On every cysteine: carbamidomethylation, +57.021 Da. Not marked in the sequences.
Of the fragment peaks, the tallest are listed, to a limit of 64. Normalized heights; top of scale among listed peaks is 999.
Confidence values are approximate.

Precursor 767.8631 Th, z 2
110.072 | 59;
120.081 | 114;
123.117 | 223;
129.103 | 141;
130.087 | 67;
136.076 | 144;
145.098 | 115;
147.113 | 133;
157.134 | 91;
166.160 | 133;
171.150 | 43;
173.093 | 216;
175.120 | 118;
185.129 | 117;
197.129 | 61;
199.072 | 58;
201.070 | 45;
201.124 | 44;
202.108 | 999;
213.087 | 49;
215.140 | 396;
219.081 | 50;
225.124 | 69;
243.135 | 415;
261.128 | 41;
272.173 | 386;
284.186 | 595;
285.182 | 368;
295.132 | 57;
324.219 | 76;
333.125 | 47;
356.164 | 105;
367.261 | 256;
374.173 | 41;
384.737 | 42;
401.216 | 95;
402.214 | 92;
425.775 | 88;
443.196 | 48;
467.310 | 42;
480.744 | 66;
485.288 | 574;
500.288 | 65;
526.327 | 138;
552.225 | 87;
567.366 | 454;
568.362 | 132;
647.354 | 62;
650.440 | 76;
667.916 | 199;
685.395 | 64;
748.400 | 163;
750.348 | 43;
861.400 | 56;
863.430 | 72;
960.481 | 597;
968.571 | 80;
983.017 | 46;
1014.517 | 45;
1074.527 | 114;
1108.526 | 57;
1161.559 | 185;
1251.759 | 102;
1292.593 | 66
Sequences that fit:
#1 ELMSNPDTFVEPR (confidence 99%)
PTMs: none | Error: -1.1 ppm | Explained intensity: 33% | Bonds covered: 11 of 12 | Species: Ectocarpus siliculosus | Observed mass: 1533.712 Da | Stretches of unproven order: E1-L2
Fragment assignments:
* 175.12 = y1
* 272.17 = y2
* 401.22 = y3
* 500.29 = y4
* 647.35 = y5
* 748.40 = y6
* 863.43 = y7
* 960.48 = y8
* 480.74 = y8 2+
* 1074.53 = y9
* 1161.56 = y10
* 1292.59 = y11
* 243.14 = b2
* 374.17 = b3
* 225.12 = b2-H2O
* 356.16 = b3-H2O
* 443.20 = b4-H2O
* 215.14 = a2
* 333.13 = internal-MSN
* 120.08 = imm F

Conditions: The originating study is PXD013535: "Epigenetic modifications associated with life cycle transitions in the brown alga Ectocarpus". Sample: Ectocarpus siliculosus. Sample details: strain: Ec32; material: histones from isolated nuclei; extract: acid-extracted histones, SDS-PAGE gel band, protease digest. Digest: trypsin. Measured on Q Exactive HF-X (HCD).